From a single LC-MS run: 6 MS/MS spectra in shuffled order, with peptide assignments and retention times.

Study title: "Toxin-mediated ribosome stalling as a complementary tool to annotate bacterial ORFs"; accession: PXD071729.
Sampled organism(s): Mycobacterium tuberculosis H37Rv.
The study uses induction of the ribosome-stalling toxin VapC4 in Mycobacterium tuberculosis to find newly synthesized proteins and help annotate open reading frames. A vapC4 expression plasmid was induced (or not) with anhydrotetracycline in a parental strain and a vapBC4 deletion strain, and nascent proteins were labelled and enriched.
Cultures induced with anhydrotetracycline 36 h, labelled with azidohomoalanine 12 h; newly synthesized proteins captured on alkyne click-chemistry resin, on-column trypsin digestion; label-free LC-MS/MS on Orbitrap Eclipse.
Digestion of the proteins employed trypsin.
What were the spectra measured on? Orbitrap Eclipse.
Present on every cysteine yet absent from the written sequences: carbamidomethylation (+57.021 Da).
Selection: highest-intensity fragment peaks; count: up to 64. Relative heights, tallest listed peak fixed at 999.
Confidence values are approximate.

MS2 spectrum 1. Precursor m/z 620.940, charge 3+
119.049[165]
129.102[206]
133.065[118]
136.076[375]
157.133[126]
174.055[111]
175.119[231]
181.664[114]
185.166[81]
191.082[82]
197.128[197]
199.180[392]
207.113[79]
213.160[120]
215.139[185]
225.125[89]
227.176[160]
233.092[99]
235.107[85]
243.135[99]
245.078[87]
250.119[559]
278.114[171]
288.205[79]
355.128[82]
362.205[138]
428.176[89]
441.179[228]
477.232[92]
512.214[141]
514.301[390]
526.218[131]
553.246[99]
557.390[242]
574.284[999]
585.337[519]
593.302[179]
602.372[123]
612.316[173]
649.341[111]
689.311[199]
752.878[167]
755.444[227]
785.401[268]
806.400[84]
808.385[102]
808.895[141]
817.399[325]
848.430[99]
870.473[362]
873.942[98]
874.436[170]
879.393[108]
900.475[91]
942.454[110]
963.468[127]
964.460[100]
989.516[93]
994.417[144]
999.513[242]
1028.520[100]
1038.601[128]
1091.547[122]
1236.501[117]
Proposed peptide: NYYALGGQDW[Trp->Kynurenin]DPDQSK [good, 90%]
Peak assignments: 129.10 [y1-H2O]; 136.08 [imm Y]; 250.12 [a2]; 278.11 [b2]; 362.21 [y3]; 428.18 [internal PDQS]; 441.18 [b3]; 477.23 [y4]; 512.21 [b4]; 574.28 [y5]; 689.31 [y6]; 879.39 [y7]; 994.42 [y8]
RT: 73.8 min

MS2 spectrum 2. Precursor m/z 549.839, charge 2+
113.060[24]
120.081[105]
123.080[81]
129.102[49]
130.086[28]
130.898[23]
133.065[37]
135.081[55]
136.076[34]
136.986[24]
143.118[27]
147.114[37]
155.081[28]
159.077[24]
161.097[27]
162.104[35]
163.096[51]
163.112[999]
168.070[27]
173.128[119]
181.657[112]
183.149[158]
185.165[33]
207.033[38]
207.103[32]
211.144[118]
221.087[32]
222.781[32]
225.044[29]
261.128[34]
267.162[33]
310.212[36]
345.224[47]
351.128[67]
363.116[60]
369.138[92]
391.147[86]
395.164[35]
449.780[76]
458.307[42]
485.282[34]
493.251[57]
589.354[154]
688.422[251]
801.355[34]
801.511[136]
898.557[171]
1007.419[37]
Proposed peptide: SLPLVMLIGR [firm, 99%]
Peak assignments: 173.13 [a2]; 310.21 [internal PLV]; 345.22 [y3]; 449.78 [y8++]; 458.31 [y4]; 589.35 [y5]; 688.42 [y6]; 801.51 [y7]; 898.56 [y8]
RT: 108.3 min

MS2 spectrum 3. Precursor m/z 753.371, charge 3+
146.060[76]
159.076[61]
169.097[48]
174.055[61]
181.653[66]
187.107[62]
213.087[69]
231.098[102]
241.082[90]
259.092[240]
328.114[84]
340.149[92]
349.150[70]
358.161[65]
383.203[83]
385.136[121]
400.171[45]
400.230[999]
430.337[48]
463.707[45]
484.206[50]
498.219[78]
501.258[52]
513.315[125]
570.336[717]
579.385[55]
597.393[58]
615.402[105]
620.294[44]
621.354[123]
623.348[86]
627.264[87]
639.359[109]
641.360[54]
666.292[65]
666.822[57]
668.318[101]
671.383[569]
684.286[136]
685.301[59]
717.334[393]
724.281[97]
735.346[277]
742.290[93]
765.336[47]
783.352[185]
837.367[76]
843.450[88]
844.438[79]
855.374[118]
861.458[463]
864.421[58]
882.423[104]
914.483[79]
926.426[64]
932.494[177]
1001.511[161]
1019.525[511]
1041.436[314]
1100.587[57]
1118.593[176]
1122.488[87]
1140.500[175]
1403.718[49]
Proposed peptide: EEVGPDDIADVVSAW[Trp->Kynurenin]TGIPAGR [good, 90%]
Peak assignments: 159.08 [internal SA]; 169.10 [internal PA]; 187.11 [internal VS]; 213.09 [internal PD]; 231.10 [a2]; 241.08 [b2-H2O]; 259.09 [b2]; 328.11 [internal PDD]; 340.15 [b3-H2O]; 349.15 [internal SAW[Trp->Kynurenin]]; 358.16 [b3]; 383.20 [y4-NH3]; 385.14 [internal GPDD]; 400.23 [y4]; 501.26 [y10-H2O++]; 513.32 [y5]; 570.34 [y6]; 627.26 [b6]; 671.38 [y7]; 724.28 [b7-H2O]; 742.29 [b7]; 837.37 [b8-H2O]; 843.45 [y8-H2O]; 844.44 [y8-NH3]; 855.37 [b8]; 861.46 [y8]; 914.48 [y9-H2O]; 932.49 [y9]; 1001.51 [y10-H2O]; 1019.53 [y10]; 1041.44 [b10]; 1100.59 [y11-H2O]; 1118.59 [y11]; 1122.49 [b11-H2O]; 1140.50 [b11]; 1403.72 [y14]
RT: 116.4 min

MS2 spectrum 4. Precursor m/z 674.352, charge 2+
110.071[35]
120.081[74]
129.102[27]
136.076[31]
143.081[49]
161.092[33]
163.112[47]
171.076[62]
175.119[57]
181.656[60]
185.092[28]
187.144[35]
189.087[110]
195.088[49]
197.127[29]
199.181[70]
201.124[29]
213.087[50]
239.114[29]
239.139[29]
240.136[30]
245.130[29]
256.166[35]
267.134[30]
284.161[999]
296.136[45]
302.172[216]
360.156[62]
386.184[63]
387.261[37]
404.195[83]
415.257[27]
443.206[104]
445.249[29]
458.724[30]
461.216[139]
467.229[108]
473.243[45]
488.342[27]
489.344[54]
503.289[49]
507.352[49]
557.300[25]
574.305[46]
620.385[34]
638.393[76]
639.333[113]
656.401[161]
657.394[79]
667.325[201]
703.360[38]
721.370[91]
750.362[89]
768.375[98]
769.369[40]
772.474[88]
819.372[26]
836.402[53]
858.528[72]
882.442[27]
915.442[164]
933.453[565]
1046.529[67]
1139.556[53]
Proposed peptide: STIIPDFIGHTF [firm, 99%]
Peak assignments: 110.07 [imm H]; 120.08 [imm F]; 161.09 [a2]; 171.08 [b2-H2O]; 185.09 [internal PD-CO]; 189.09 [b2]; 195.09 [internal GH]; 213.09 [internal PD]; 239.11 [internal HT]; 267.13 [y2]; 284.16 [b3-H2O]; 296.14 [internal GHT]; 302.17 [b3]; 360.16 [internal PDF]; 386.18 [y3-H2O]; 387.26 [a4]; 404.20 [y3]; 415.26 [b4]; 443.21 [y4-H2O]; 461.22 [y4]; 467.23 [y8++]; 473.24 [internal IPDF]; 574.31 [y5]; 667.33 [internal PDFIGH]; 703.36 [y6-H2O]; 721.37 [y6]; 836.40 [y7]; 915.44 [y8-H2O]; 933.45 [y8]; 1046.53 [y9]
RT: 107.8 min

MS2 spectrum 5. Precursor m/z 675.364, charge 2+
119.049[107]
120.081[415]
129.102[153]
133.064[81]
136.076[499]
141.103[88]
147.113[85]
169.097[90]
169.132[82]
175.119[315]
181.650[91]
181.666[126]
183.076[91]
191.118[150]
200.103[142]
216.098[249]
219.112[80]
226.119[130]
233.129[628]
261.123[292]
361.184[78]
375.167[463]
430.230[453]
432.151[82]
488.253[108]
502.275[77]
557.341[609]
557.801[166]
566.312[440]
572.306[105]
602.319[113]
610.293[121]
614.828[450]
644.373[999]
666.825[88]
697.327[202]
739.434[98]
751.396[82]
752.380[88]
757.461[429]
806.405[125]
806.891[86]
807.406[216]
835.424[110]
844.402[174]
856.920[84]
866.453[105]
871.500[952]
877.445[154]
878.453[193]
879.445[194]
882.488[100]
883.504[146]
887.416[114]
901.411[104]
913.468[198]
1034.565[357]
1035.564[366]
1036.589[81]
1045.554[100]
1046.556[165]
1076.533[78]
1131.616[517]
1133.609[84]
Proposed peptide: FAPYNLSPTAIR [firm, 99%]
Peak assignments: 120.08 [imm F]; 136.08 [imm Y]; 141.10 [internal AP-CO]; 169.10 [internal AP]; 175.12 [y1]; 191.12 [a2]; 219.11 [b2]; 233.13 [internal PY-CO]; 261.12 [internal PY]; 375.17 [internal PYN]; 488.25 [internal PYNL]; 557.34 [y5]; 557.80 [y10-NH3++]; 566.31 [y10++]; 644.37 [y6]; 757.46 [y7]; 871.50 [y8]; 1034.57 [y9]; 1035.56 [y9 isotope]; 1131.62 [y10]
RT: 85.8 min

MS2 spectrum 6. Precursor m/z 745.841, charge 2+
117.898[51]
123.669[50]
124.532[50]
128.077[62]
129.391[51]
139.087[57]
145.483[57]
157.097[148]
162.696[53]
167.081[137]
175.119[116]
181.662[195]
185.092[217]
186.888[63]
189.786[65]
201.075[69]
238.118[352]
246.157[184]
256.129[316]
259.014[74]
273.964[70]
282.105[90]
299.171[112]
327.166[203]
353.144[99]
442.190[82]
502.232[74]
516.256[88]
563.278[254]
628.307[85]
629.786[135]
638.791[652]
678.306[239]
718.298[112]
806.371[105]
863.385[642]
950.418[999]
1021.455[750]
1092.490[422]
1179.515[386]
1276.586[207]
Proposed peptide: VDPSAASGQDSTEAR [firm, 99%]
Peak assignments: 157.10 [internal PS-CO]; 167.08 [internal PS-H2O]; 175.12 [y1]; 185.09 [internal PS]; 238.12 [internal PSA-H2O]; 246.16 [y2]; 256.13 [internal PSA]; 327.17 [internal PSAA]; 563.28 [y5]; 629.79 [y13-H2O++]; 638.79 [y13++]; 678.31 [y6]; 806.37 [y7]; 863.39 [y8]; 950.42 [y9]; 1021.46 [y10]; 1092.49 [y11]; 1179.52 [y12]; 1276.59 [y13]
RT: 28.0 min